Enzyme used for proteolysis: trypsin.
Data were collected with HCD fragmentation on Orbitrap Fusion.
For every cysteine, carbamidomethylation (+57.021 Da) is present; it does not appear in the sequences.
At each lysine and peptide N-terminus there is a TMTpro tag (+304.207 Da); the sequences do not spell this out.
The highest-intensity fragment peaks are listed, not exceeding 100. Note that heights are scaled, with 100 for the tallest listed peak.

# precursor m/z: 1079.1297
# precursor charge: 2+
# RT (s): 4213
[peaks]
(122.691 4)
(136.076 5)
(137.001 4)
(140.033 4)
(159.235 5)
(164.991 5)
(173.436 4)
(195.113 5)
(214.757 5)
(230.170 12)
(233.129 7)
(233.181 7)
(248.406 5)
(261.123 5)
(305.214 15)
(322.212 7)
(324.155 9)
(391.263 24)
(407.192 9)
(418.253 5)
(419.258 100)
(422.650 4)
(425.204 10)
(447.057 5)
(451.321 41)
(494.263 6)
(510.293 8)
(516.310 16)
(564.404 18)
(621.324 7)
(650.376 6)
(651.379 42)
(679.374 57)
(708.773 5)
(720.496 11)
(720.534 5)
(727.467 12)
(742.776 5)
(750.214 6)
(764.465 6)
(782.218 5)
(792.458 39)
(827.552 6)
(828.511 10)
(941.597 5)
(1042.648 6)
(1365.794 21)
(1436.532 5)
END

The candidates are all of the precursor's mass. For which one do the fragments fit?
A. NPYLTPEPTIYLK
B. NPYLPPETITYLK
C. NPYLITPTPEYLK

Best fit: B

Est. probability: 99%
What each peak is:
451.321 y(1)
564.404 y(2)
727.467 y(3)
828.511 y(4)
941.597 y(5)
1042.648 y(6)
1365.794 y(9)
419.258 b(1)
516.310 b(2)
679.374 b(3)
792.458 b(4)
391.263 a(1)
651.379 a(3)
764.465 a(4)
195.113 internal PP
233.129 internal PY-CO
261.123 internal PY
324.155 internal PPE
425.204 internal PPET
136.076 imm. Y
305.214 whole tag